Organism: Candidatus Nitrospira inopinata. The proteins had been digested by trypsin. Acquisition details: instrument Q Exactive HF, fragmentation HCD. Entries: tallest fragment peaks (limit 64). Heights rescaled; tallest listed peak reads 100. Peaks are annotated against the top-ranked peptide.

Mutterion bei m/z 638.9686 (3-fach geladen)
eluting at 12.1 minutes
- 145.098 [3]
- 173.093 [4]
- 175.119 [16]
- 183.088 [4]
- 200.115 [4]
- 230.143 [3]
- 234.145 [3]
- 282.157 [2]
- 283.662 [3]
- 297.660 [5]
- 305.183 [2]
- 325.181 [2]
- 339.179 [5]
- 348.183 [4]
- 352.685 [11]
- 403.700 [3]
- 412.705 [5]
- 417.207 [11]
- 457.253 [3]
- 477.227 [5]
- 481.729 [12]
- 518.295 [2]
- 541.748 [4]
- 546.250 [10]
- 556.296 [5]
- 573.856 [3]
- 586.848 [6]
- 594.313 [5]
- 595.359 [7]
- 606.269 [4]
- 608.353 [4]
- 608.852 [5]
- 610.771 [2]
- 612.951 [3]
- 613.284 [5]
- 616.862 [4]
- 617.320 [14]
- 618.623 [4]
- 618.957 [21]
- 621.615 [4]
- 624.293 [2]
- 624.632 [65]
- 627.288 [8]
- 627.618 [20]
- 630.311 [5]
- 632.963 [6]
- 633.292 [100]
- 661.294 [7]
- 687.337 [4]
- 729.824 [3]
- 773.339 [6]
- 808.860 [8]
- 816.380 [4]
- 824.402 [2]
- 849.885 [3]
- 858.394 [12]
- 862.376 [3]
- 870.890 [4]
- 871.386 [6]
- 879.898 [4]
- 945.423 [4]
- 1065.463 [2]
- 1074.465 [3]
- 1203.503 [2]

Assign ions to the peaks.
y1 +R: 175.119
y3(2+) +QR: 230.143
y5(2+) +MN: 352.685
y6(2+) +E: 417.207
y7(2+) +E: 481.729
y8(2+) +E: 546.250
y9(2+) +E: 610.771
y10(2+) +T: 661.294
y11(2+) +H: 729.824
y12(2+) +S: 773.339
y13(2+) +A: 808.860
y14(2+) +V: 858.394
b1 +[Carbamyl]-R: 200.115
b4 +VAS: 457.253
b5 +H: 594.313
b5(2+): 297.660
b6(2+) +T: 348.183
b7 +E: 824.402
b7(2+): 412.705
b8(2+) +E: 477.227
b9(2+) +E: 541.748
b10(2+) +E: 606.269
b14(2+): 870.890
y4-NH3: 556.296
y5-NH3: 687.337
y6-NH3: 816.380
y7-NH3: 945.423
y8-NH3: 1074.465
y9-NH3: 1203.503
y14-NH3(2+): 849.885
b2-NH3: 282.157
b6-H2O(2+): 339.179
b7-H2O(2+): 403.700
b9-NH3: 1065.463
b14-NH3(2+): 862.376
precursor-H2O(3+): 632.963
precursor-NH3(3+): 633.292
b14(2+) 13C: 871.386

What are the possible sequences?
[Carbamyl]-RVASHTEEEEMNQRR (0.85)

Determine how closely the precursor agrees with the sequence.
With a calculated m/z of 638.9660, the error comes to +4.0 ppm.

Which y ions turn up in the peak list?
y1, y3, y5, y6, y7, y8, y9, y10, y11, y12, y13 and y14.

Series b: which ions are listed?
b1, b4, b5, b6, b7, b8, b9, b10 and b14.

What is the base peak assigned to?
The identity of the m/z 633.292 peak is precursor-NH3(3+): the whole peptide after loss of ammonia.